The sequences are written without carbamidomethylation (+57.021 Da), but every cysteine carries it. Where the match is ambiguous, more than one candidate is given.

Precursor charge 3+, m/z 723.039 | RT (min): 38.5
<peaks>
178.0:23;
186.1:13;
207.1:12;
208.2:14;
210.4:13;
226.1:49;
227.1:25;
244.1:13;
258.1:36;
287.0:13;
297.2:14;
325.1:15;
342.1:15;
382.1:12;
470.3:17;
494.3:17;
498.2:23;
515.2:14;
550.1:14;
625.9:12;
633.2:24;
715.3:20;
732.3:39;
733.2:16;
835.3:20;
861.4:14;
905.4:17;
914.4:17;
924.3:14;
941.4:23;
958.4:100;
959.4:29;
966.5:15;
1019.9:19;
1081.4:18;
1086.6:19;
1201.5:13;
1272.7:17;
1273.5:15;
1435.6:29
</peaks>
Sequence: KNVGVSFYADKPEVTQEQK - 99%
Mods: none
Elemental formula: C96H151N25O32
Calculated mass: 2166.0957 Da
Matched intensity: 71%
Bond coverage: 9 of 18
Neutral mass: 2166.095 Da
Stretches of unproven order: N2-V3, G4-V5, S6-Y8, E13-V14, T15-K19
Explained peaks: y8 at 958.4, b2-17 at 226.1, y6 or b7 at 732.3, y2-17 at 258.1, y8 iso1 at 959.4, y12 or b13 at 1435.6, y5 at 633.2, b5 at 498.2, y8-17 at 941.4, b7-17 or y6-17 at 715.3, y14^2 at 835.3, y9 at 1086.6, y18^2 at 1019.9, b10 at 1081.4, a5 at 470.3, y11 at 1272.7, b9 at 966.5, b3-17 at 325.1, y11 iso1 at 1273.5, b3 at 342.1, y7 at 861.4, y4-17 at 515.2, y10 at 1201.5, b4-17 at 382.1

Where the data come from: Proteolytic enzyme: trypsin. Acquired with HCD fragmentation. MS2 resolution: low (0.5 m/z tolerance).